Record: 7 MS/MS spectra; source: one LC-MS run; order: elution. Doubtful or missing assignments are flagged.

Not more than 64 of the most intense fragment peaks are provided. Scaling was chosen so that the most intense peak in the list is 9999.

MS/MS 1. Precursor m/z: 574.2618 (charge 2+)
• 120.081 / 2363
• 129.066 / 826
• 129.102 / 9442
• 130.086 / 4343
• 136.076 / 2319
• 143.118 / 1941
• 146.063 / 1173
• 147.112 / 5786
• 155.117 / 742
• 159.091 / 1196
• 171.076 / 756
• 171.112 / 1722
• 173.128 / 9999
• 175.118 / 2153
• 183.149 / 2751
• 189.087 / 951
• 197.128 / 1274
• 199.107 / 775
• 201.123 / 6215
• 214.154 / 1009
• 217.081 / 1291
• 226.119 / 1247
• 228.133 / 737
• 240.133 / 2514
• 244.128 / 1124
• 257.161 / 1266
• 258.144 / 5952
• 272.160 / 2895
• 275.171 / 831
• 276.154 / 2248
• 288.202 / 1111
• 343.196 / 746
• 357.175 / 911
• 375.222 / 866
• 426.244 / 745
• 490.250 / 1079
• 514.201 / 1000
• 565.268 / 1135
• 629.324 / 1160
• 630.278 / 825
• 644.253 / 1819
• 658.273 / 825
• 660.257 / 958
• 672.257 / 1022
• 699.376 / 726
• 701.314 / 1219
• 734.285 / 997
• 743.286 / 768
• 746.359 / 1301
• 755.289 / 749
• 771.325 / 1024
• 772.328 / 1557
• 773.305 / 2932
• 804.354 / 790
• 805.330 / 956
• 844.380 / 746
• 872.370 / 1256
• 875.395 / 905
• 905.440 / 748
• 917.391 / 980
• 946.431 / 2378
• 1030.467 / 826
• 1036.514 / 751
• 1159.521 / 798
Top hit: unknown
Precursor neutral mass: 1146.509 Da

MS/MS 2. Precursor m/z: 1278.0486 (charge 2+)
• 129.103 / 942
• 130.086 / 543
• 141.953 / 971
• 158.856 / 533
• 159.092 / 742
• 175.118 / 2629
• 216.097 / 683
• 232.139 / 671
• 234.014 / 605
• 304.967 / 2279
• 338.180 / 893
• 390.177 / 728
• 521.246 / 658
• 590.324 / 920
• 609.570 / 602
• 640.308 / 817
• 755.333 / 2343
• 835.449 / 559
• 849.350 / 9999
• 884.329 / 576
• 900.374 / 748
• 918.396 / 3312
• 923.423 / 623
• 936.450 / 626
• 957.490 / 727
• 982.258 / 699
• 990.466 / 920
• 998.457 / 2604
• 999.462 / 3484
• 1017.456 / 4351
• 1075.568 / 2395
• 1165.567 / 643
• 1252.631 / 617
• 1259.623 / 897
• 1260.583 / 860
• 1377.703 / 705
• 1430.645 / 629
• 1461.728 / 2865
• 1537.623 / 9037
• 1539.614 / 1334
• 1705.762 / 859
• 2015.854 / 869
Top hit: SQVSHTDYVPSFNQDPSSC(cam)GEGR with an M+1 precursor
Est. probability: 90%
Cleavages seen: 9 of 22
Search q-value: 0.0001
Precursor neutral mass: 2554.083 Da (M+1 peak)
Order not shown by the fragments: S1-Q2, V3-H5, P10-D15, P16-E21
Fragment ions: {"175.118": "y1", "216.097": "b2", "232.139": "y2", "390.177": "internal FNQ", "521.246": "b5-H2O", "640.308": "b6", "755.333": "b7", "849.350": "y8", "900.374": "y16++", "918.396": "b8", "999.462": "b9-H2O", "1017.456": "b9", "1537.623": "y14", "1705.762": "b15", "2015.854": "y18"}

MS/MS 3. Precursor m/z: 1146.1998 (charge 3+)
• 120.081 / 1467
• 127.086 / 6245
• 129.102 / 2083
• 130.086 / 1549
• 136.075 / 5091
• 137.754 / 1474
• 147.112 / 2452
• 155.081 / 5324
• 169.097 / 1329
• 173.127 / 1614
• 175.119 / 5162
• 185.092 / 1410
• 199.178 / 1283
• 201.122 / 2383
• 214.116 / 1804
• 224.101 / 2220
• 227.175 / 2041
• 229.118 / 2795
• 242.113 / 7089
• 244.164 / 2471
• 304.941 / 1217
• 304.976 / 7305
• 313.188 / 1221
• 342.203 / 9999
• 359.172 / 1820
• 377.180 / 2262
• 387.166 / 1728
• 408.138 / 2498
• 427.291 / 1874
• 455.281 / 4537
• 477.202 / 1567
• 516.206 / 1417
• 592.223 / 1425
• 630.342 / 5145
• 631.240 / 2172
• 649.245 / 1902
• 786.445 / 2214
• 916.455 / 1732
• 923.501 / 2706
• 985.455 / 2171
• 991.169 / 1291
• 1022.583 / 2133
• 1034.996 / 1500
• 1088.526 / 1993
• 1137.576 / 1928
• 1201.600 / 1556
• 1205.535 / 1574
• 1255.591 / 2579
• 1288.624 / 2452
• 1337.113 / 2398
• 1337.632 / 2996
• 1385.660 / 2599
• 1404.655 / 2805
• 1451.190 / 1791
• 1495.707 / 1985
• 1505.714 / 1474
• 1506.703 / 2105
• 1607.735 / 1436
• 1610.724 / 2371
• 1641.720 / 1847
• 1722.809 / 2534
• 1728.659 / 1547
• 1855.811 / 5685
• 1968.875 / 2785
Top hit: GPSYEDLYTQNVVINMDDQDDVHRPSLEGK with an M+2 precursor
Est. probability: 99%
Cleavages seen: 15 of 29
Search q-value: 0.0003
Precursor neutral mass: 3435.578 Da (M+2 peak)
Order not shown by the fragments: G1-P2, Y4-E5, T9-V13, N15-M16, D18-D21, P25-G29
Fragment ions: {"127.086": "a2", "129.102": "y1-H2O", "130.086": "y1-NH3", "136.075": "Y immonium", "147.112": "y1", "155.081": "b2", "173.127": "internal SL-CO", "185.092": "internal PS", "201.122": "internal SL", "214.116": "a3", "224.101": "b3-H2O", "229.118": "internal DL", "242.113": "b3", "313.188": "internal NVV", "359.172": "internal INM", "387.166": "b4-H2O", "408.138": "internal YED", "516.206": "b5-H2O", "592.223": "internal PSYED", "630.342": "y6", "631.240": "b6-H2O", "649.245": "b6", "786.445": "y7", "923.501": "y8", "1022.583": "y9", "1255.591": "y22++", "1337.113": "y23++", "1451.190": "y25++", "1495.707": "y13", "1506.703": "y26-H2O++", "1607.735": "b28-NH3++", "1610.724": "y14", "1855.811": "y16", "1968.875": "y17"}

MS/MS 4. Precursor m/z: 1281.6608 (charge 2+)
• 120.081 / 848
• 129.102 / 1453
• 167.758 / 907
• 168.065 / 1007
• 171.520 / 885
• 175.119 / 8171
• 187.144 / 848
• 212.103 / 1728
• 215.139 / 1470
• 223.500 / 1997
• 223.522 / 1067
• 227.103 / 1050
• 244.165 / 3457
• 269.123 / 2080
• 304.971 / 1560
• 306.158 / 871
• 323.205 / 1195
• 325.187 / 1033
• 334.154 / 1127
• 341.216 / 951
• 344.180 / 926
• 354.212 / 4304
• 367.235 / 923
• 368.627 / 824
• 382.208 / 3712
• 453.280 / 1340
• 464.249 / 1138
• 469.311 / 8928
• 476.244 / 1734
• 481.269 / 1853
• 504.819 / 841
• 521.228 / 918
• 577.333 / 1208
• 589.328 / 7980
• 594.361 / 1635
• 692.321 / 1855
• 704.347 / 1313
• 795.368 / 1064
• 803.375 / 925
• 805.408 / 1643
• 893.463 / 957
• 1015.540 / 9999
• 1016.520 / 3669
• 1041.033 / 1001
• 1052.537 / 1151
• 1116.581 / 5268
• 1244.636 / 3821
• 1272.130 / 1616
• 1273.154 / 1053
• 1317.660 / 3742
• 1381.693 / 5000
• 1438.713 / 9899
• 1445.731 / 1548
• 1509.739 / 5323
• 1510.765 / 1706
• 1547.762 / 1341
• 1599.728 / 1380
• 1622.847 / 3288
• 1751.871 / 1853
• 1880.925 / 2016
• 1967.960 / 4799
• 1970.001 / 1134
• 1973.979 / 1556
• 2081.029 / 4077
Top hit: GPNIVLSEELAGHQTPITDIATER with an M+1 precursor
Est. probability: 99%
Cleavages seen: 18 of 23
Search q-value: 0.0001
Precursor neutral mass: 2561.307 Da (M+1 peak)
Order not shown by the fragments: G1-N3, P16-I17, A21-E23
Fragment ions: {"175.119": "y1", "187.144": "internal IT-CO", "212.103": "internal PN", "215.139": "internal IT", "269.123": "b3", "325.187": "internal PNI", "354.212": "a4", "382.208": "b4", "453.280": "a5", "464.249": "b5-NH3", "476.244": "y4", "481.269": "b5", "577.333": "b6-NH3", "589.328": "y5", "594.361": "b6", "704.347": "y6", "805.408": "y7", "1015.540": "y9", "1041.033": "y19++", "1052.537": "b10", "1116.581": "y10", "1244.636": "y11", "1272.130": "precursor-H2O++", "1317.660": "b13", "1381.693": "y12", "1438.713": "y13", "1445.731": "b14", "1509.739": "y14", "1622.847": "y15", "1751.871": "y16", "1880.925": "y17", "1967.960": "y18", "2081.029": "y19"}

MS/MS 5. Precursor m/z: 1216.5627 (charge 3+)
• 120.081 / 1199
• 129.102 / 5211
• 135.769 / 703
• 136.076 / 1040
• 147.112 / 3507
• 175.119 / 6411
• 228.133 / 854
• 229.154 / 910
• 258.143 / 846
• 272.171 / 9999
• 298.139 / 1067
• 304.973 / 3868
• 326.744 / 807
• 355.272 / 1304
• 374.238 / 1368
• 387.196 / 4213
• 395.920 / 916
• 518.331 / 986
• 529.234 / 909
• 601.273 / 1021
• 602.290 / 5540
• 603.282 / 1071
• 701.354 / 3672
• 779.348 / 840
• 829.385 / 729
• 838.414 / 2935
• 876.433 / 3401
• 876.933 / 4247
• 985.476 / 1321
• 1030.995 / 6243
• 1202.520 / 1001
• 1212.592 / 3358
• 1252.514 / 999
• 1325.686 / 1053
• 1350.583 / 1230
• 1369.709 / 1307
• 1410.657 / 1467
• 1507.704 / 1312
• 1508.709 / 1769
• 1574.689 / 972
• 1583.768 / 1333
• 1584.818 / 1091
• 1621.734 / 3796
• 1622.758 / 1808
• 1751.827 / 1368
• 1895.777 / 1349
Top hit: KLIYGTVTEDNEDEDGDPAEELGGLFHVSQPDR with an M+2 precursor
Est. probability: 80%
Next best: KLIYGTVTEDN(deam)EDEDGDPAEELGGLFHVSQPDR with an M+1 precursor (confidence 5%)
Precursor neutral mass: 3646.666 Da (M+2 peak)
Fragment ions, taking the likeliest candidate: {"120.081": "F immonium", "136.076": "Y immonium", "175.119": "y1", "228.133": "internal LGG", "258.143": "internal GTV", "298.139": "internal PAE", "355.272": "b3", "387.196": "y3", "518.331": "b4", "602.290": "y5", "701.354": "y6", "838.414": "y7", "876.433": "y16++", "876.933": "y16++ isotope", "985.476": "y8", "1212.592": "y11", "1325.686": "y12", "1583.768": "y14", "1621.734": "b30-NH3++"}

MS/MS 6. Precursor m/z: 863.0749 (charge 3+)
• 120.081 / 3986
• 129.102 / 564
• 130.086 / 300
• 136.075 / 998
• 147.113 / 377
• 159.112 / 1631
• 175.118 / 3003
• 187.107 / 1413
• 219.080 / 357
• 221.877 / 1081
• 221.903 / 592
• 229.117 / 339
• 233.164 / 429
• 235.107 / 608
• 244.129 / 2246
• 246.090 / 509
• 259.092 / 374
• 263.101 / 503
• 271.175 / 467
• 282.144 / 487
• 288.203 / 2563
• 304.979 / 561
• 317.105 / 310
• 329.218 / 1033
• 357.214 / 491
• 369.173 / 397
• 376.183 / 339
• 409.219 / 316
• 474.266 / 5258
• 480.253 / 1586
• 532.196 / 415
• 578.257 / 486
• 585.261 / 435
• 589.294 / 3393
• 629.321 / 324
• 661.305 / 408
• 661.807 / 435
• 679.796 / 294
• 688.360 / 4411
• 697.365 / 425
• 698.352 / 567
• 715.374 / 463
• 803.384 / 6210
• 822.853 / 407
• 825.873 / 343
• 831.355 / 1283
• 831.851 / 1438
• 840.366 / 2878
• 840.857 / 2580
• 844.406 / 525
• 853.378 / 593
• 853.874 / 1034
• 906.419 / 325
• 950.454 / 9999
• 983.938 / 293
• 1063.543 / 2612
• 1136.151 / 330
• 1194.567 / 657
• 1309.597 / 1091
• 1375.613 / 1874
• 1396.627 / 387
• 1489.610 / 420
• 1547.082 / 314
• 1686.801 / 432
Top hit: SVGLMNLETNNSDM(ox)LFDVDGELR with an M+2 precursor
Est. probability: 90%
Cleavages seen: 13 of 22
Precursor neutral mass: 2586.203 Da (M+2 peak)
Order not shown by the fragments: S1-V2, M5-L7, E8-D13, G20-E21
Fragment ions: {"120.081": "F immonium", "159.112": "a2", "175.118": "y1", "187.107": "b2", "235.107": "internal FD-CO", "244.129": "b3", "246.090": "internal MN", "263.101": "internal FD", "271.175": "y2-NH3", "288.203": "y2", "329.218": "a4", "357.214": "b4", "376.183": "internal LFD", "474.266": "y4", "585.261": "b6-NH3", "589.294": "y5", "688.360": "y6", "697.365": "b7-H2O", "698.352": "b7-NH3", "715.374": "b7", "803.384": "y7", "950.454": "y8", "983.938": "y17-NH3++", "1063.543": "y9", "1375.613": "b13"}

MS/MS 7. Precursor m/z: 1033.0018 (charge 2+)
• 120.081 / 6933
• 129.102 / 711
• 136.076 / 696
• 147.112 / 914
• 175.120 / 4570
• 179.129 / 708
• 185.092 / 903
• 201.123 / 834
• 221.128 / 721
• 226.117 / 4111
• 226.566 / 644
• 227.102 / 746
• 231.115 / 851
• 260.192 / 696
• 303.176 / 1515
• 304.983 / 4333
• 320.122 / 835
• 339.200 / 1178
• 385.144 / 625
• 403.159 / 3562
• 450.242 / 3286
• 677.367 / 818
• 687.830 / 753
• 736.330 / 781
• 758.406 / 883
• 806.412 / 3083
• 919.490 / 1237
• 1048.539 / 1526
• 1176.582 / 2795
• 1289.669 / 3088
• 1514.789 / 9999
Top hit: DGFTEPQLQELEQVFQR with an M+1 precursor
Est. probability: 99%
Cleavages seen: 11 of 16
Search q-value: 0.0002
Precursor neutral mass: 2063.989 Da (M+1 peak)
Order not shown by the fragments: D1-F3, T4-E5, P6-Q7, Q13-V14
Fragment ions: {"120.081": "F immonium", "175.120": "y1", "226.117": "internal PQ", "227.102": "internal EP", "303.176": "y2", "320.122": "b3", "339.200": "internal PQL", "403.159": "b4-H2O", "450.242": "y3", "677.367": "y5", "806.412": "y6", "919.490": "y7", "1048.539": "y8", "1176.582": "y9", "1289.669": "y10", "1514.789": "y12"}

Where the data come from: Origin (species): Mus musculus. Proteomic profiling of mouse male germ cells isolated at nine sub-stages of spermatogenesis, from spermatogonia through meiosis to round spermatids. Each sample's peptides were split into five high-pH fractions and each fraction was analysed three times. Experimental condition: material: male germ cells; time: round spermatids; fraction: fraction 1. Protein digestion was performed with trypsin. Mass spectrometer Q Exactive HF, fragmentation HCD.